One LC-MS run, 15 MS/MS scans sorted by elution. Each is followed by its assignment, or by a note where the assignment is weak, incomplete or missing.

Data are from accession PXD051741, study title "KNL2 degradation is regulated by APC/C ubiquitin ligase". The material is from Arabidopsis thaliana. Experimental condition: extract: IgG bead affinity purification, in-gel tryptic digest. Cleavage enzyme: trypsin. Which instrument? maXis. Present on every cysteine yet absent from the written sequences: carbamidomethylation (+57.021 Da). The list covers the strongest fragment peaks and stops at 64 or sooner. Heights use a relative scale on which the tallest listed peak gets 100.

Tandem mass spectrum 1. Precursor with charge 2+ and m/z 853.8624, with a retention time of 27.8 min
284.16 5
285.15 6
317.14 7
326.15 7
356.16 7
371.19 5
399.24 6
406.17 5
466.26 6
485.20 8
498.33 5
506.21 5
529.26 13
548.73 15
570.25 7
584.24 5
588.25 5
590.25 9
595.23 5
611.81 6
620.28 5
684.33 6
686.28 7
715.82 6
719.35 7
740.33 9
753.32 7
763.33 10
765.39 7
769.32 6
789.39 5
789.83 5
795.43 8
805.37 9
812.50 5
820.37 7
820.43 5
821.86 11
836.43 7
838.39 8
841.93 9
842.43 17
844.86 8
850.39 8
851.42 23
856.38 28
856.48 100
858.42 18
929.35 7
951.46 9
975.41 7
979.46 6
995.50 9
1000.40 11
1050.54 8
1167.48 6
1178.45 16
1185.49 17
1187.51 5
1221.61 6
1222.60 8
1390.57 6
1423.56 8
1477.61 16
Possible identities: {"SPVSGTPYHEGMM(ox)SPN": 0.40, "SPVSGTPYHEGM(ox)MSPN": 0.20}
Localization is not certain.
Ions assigned (top candidate): 284.16: b3 | 317.14: y3 | 371.19: b4 | 529.26: b6 | 595.23: y5 | 789.39: b8 | 821.86: precursor-CH4SO(2+) | 844.86: precursor-H2O(2+) | 1178.45: y10 | 1390.57: b13 | 1423.56: y13 | 1477.61: b14

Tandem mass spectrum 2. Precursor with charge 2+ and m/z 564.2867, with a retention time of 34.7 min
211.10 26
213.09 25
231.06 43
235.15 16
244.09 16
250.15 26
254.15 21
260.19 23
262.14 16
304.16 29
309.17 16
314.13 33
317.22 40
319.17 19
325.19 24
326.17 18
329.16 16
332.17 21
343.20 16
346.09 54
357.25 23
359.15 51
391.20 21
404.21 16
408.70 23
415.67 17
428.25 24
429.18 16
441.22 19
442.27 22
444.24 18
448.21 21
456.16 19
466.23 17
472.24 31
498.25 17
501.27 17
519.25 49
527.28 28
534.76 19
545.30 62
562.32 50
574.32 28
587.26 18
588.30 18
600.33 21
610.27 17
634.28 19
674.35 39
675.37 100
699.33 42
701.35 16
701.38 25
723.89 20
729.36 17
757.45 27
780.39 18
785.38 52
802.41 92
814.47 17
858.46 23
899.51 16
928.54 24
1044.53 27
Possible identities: {"(+26)-EGIQEQLER": 0.80}
Ions assigned: 213.09: b2 | 304.16: y2 | 326.17: b3 | 329.16: y5-NH3(2+) | 545.30: y4 | 674.35: y5 | 785.38: y6-NH3 | 802.41: y6

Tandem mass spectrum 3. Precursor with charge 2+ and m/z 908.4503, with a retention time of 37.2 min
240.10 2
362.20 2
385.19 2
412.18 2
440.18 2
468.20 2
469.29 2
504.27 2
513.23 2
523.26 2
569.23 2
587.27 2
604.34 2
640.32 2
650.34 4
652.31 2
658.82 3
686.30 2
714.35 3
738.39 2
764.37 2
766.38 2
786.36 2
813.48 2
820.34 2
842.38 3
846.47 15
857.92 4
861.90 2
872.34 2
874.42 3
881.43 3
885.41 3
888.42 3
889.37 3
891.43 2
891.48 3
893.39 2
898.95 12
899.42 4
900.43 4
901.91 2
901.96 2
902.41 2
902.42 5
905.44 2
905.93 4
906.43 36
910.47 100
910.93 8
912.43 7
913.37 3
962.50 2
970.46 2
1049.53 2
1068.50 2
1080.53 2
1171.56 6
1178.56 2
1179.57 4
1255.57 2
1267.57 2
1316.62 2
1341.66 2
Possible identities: {"EKELHEFEENLIER selected as M+1": 0.25}
Ions assigned: 513.23: b8-NH3(2+) | 766.38: b6 | 898.95: precursor-H2O(2+) | 1049.53: y8 | 1178.56: y9 | 1179.57: y9 M+1 | 1267.57: b10-H2O

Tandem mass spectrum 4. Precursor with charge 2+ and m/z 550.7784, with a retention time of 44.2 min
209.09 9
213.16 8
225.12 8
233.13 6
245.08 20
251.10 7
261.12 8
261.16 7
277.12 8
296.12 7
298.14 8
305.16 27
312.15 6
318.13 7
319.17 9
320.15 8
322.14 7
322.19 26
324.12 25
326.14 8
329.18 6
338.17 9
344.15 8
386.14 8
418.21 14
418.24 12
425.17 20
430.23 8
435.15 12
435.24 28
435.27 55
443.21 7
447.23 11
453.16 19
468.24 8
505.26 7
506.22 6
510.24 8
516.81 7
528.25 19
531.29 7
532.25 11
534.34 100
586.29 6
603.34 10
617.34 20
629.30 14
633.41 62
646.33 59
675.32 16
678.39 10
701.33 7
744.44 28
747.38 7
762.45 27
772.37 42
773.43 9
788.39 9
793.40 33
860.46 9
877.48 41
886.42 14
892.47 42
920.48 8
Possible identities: {"TLNPFHSER": 0.75}
Ions assigned: 312.15: b3-NH3 | 329.18: b3 | 528.25: y4 | 675.32: y5 | 772.37: y6 | 886.42: y7

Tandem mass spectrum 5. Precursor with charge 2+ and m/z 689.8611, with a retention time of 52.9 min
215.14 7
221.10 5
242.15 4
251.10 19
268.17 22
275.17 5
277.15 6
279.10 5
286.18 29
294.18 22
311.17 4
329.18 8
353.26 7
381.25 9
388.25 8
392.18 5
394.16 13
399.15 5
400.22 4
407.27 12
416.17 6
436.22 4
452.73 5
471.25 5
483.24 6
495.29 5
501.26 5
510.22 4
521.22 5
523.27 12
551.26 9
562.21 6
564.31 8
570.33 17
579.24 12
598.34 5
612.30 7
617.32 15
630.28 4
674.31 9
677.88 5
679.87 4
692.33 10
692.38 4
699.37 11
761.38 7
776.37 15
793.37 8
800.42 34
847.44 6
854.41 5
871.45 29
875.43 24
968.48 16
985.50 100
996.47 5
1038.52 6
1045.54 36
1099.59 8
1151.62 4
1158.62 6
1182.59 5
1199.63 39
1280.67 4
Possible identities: {"GDIHQGPAVLGLAM": 0.40, "GDIHQGPAVIGLAM": 0.40}
Leucine and isoleucine cannot be told apart here.
Ions assigned (top candidate): 221.10: y2 | 523.27: b11(2+) | 551.26: b5 | 776.37: b8 | 847.44: a9 | 875.43: b9 | 1045.54: b11 | 1158.62: b12

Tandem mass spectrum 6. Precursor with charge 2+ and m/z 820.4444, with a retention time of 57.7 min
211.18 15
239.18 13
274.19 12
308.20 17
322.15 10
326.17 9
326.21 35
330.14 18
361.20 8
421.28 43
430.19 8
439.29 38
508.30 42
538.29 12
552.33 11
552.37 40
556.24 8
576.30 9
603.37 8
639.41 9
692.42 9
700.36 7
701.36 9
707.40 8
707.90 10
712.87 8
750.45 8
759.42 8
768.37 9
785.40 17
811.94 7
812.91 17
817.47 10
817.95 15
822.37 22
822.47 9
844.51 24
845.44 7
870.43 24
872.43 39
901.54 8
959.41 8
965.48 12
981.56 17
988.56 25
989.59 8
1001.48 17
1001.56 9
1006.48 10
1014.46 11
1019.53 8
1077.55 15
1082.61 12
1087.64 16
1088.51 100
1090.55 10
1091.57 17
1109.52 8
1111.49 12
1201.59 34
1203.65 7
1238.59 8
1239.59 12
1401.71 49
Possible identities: {"(+26)-IVSLLSESYNPHVR": 0.90}
Cleavages seen: 9 of 13
Ions assigned: 211.18: a2 | 239.18: b2 | 274.19: y2 | 308.20: b3-H2O | 326.21: b3 | 421.28: b4-H2O | 439.29: b4 | 508.30: y4 | 552.37: b5 | 639.41: b6 | 701.36: y12(2+) | 750.45: b7-H2O | 768.37: y6-NH3 | 785.40: y6 | 811.94: precursor-NH3(2+) | 872.43: y7 | 1001.48: y8 | 1088.51: y9 | 1201.59: y10 | 1401.71: y12

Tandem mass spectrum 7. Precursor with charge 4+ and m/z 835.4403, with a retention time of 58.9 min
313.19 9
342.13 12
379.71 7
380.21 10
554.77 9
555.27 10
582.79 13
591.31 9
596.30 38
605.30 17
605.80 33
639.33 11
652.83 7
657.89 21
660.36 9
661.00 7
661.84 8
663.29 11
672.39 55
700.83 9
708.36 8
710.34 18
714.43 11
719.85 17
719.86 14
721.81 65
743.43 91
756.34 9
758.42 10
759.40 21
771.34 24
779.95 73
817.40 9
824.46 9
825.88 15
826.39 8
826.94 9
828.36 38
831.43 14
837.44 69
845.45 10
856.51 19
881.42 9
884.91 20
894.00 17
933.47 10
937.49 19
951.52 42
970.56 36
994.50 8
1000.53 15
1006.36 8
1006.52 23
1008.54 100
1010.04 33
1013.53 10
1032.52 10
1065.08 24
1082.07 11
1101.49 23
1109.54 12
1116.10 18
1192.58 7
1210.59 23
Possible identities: no peptide assigned

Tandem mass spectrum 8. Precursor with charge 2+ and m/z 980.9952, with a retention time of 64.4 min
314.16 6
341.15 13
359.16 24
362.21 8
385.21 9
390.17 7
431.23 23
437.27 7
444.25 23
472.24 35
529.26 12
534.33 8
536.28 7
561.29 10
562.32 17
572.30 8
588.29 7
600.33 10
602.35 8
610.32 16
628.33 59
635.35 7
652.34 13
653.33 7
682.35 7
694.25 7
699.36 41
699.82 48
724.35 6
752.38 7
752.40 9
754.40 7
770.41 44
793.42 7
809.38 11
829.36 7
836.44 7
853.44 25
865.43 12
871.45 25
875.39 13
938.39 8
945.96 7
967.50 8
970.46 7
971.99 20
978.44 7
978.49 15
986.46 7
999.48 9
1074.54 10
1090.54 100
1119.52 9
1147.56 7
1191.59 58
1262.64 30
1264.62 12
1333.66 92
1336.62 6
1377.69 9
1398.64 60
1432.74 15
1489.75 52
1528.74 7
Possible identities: {"N(deam)GSVIGVAATPQDVDFLEK": 0.90}
Chemical formula: C86H137N21O31; Cleavages seen: 8 of 18
Ions assigned: 341.15: b4-H2O | 359.16: b4 | 444.25: a5 | 472.24: b5 | 529.26: b6 | 600.33: a7 | 610.32: b7-H2O | 628.33: b7 | 699.36: b8 | 752.40: b9-H2O | 770.41: b9 | 853.44: b10-H2O | 865.43: y7 | 871.45: b10 | 971.99: precursor-H2O(2+) | 1090.54: y9 | 1191.59: y10 | 1262.64: y11 | 1333.66: y12 | 1432.74: y13 | 1489.75: y14

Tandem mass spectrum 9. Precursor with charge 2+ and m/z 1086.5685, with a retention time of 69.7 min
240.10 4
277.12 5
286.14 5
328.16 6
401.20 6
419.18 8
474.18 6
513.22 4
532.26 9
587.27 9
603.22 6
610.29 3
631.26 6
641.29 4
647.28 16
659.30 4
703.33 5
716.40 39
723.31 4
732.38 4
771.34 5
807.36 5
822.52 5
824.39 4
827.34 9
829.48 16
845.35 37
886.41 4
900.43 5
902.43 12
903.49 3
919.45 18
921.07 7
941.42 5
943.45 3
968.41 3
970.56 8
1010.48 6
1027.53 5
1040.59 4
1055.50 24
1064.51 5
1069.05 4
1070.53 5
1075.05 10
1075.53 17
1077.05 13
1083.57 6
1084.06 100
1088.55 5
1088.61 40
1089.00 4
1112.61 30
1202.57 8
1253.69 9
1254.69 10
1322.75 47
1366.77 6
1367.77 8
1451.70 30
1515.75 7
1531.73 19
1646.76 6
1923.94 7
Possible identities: {"VDNSVGSFLPADPSTLNLLGR": 0.40}
Ions assigned: 641.29: b7-H2O | 659.30: b7 | 902.43: b9-NH3 | 919.45: b9 | 970.56: y9 | 1070.53: b11-NH3 | 1202.57: b12 | 1253.69: y12 | 1254.69: y12 M+1 | 1366.77: y13 | 1367.77: y13 M+1

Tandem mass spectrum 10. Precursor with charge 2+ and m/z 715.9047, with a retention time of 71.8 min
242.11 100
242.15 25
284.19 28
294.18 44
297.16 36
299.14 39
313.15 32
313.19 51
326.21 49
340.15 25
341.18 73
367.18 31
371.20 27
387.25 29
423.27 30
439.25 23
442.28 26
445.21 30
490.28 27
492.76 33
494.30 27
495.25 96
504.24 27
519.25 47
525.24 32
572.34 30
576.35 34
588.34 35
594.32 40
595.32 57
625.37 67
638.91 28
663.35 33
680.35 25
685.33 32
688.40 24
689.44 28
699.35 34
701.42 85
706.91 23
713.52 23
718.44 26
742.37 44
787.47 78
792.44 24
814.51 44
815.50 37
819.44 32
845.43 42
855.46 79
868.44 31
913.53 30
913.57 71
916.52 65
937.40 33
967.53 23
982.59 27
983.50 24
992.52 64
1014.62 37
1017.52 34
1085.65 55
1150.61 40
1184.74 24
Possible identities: {"(ac)-LIGLHLYDGLFK": 0.80}
Ions assigned: 294.18: y2 | 326.21: b3 | 576.35: b5 | 689.44: b6 | 706.91: precursor-H2O(2+) | 742.37: y6 | 855.46: y7 | 967.53: b8 | 992.52: y8

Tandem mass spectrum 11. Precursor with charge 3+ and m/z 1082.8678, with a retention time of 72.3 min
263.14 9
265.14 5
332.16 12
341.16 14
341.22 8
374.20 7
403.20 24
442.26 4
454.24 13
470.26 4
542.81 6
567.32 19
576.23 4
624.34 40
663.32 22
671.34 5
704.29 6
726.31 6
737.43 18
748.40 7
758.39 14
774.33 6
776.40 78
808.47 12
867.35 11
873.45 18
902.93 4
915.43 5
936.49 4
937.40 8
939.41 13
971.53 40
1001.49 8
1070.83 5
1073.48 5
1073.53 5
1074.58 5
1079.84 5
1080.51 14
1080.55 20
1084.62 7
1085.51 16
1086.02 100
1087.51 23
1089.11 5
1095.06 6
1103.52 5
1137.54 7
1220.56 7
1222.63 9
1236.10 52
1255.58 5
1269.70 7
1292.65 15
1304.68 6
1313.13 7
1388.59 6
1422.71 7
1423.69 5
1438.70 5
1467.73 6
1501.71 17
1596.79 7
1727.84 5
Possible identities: {"SLMAPYLPQGGAGGGGSPYSEGGALYALGLIHAN": 0.99}
Chemical formula: C145H220N38O45S; Cleavages seen: 17 of 33
Ions assigned: 332.16: b3 | 341.16: y3 | 374.20: internal PYL | 403.20: b4 | 454.24: y4 | 542.81: y10(2+) | 567.32: y5 | 624.34: y6 | 663.32: b6 | 737.43: y7 | 758.39: b7-H2O | 776.40: b7 | 808.47: y8 | 873.45: b8 | 971.53: y9 | 1001.49: b9 | 1084.62: y10 | 1086.02: y24-H2O(2+) | 1095.06: y24(2+) | 1236.10: y27(2+) | 1269.70: y13 | 1292.65: y28(2+) | 1422.71: y30(2+) | 1467.73: y15-H2O | 1501.71: b17 | 1727.84: y17-H2O

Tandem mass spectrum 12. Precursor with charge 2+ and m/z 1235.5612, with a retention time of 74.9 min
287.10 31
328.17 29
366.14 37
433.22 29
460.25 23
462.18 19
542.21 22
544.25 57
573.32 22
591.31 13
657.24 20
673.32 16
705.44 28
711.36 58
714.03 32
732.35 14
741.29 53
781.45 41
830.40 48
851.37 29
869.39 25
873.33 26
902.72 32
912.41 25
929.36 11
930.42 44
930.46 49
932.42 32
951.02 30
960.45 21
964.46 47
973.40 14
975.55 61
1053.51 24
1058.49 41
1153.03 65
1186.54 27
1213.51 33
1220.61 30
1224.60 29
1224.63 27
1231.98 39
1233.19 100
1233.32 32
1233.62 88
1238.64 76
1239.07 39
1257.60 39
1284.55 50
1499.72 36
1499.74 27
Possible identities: {"FFDEAMMVELAQQTGDLHLQM(ox)": 0.70, "FFDEAMMVELAQQTGDLH(ox)LQM": 0.20}
Localization is not certain.
Ions assigned (top candidate): 544.25: y4 | 741.29: b6 | 912.41: y8-H2O | 930.42: y8 | 1058.49: y9 | 1153.03: b20(2+) | 1186.54: y10 | 1213.51: b10 | 1257.60: y11 | 1284.55: b11 | 1499.72: y13

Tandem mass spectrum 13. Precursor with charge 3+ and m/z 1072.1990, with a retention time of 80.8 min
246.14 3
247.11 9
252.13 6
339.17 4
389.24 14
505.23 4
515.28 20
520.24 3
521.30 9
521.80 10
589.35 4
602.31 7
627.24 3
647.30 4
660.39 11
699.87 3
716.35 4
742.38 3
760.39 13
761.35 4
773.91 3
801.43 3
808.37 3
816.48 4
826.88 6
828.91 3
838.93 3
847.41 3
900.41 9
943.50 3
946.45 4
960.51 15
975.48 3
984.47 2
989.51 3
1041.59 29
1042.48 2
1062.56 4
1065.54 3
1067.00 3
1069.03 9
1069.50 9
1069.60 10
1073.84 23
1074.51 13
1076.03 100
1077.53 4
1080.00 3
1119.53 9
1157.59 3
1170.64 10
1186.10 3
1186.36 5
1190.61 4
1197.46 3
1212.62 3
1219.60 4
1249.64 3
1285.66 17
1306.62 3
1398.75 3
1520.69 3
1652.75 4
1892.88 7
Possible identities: {"LASPDYLSICQCLM(ox)FLDEPQGVASILEK selected as M+1": 0.90}
Chemical formula: C141H225N33O46S3; Cleavages seen: 12 of 27
Ions assigned: 389.24: y3 | 505.23: internal FLDE | 521.30: y10(2+) | 521.80: y10(2+) M+1 | 589.35: y5 | 647.30: b6 | 660.39: y6 | 699.87: y13(2+) | 742.38: b7-H2O | 760.39: b7 | 816.48: y8 | 847.41: b8 | 960.51: b9 | 1041.59: y10 | 1170.64: y11 | 1285.66: y12 | 1398.75: y13

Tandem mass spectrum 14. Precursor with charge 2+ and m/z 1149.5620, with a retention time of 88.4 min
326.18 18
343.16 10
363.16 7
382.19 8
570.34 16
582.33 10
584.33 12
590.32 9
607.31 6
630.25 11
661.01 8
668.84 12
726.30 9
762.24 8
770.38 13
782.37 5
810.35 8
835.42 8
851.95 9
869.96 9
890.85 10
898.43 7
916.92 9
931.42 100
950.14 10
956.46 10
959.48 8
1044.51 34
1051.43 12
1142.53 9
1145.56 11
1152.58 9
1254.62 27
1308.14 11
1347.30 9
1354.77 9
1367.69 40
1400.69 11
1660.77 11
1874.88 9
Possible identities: {"(+26)-IWVSAGEEGWLLPADAESWR": 0.35}
Ions assigned: 326.18: b2 | 898.43: b8 | 931.42: y8 | 1044.51: y9 | 1254.62: b11 | 1367.69: b12 | 1400.69: y12

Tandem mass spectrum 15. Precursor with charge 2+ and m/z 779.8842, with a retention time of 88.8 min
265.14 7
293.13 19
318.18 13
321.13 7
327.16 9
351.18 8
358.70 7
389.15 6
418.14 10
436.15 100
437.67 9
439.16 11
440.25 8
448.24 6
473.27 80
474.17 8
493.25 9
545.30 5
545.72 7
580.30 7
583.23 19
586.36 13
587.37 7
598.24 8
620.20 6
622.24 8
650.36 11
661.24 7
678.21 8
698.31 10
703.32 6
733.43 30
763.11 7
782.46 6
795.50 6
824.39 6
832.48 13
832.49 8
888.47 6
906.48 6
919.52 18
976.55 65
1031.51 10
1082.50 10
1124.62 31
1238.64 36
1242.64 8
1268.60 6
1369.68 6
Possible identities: {"(ac)-FMDFGSVFLPSAAK": 0.85}
Chemical formula: C74H107N15O20S; Cleavages seen: 9 of 13
Ions assigned: 293.13: a2 | 321.13: b2 | 327.16: internal PSAA | 358.70: y7-NH3(2+) | 418.14: b3-H2O | 436.15: b3 | 473.27: y5 | 583.23: b4 | 586.36: y6 | 622.24: b5-H2O | 733.43: y7 | 832.49: y8 | 919.52: y9 | 976.55: y10 | 1238.64: y12 | 1369.68: y13